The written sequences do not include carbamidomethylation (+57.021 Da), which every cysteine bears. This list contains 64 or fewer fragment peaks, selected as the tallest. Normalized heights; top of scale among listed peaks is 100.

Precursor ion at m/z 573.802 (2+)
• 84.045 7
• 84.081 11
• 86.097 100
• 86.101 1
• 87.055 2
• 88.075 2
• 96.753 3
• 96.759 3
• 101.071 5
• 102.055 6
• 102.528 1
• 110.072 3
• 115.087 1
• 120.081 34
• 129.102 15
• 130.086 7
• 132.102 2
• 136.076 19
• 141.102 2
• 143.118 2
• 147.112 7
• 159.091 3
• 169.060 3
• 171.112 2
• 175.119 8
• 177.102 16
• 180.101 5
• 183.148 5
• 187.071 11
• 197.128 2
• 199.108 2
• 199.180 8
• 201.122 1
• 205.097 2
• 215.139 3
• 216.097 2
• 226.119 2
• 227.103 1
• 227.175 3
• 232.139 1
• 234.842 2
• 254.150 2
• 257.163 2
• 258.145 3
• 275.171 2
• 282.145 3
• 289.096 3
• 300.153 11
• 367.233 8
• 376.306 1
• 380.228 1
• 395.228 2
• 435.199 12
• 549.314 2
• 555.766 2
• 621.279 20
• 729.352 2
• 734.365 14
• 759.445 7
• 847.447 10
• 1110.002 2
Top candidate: EGLLLWCQK
Probability correct: 99%
Alternatives: none found
Modified residues: only the fixed ones; Monoisotopic mass: 1145.5903 Da; Explained intensity: 64%; Cleavages seen: 7 of 8
Interpreted peaks: 84.045 = imm. E-18, 84.081 = imm. K-17, 86.097 = imm. L/I, 101.071 = imm. Q, 102.055 = a(1), 129.102 = y(1)-18, 130.086 = y(1)-17, 143.118 = GL-28 internal, 147.112 = y(1), 159.091 = imm. W, 169.060 = b(2)-18, 171.112 = GL internal, 187.071 = b(2), 199.180 = LL-28 internal, 227.175 = LL internal, 258.145 = y(2)-17, 275.171 = y(2), 282.145 = b(3)-18, 289.096 = CQ internal, 300.153 = b(3), 395.228 = b(4)-18, 435.199 = y(3), 621.279 = y(4), 734.365 = y(5), 847.447 = y(6)

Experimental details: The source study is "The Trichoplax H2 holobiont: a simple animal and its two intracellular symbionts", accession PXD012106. The sample was prepared from Trichoplax sp. H2. The sample: material: whole animals. The digest was prepared with trypsin. Mass spectrometer Q Exactive, fragmentation HCD.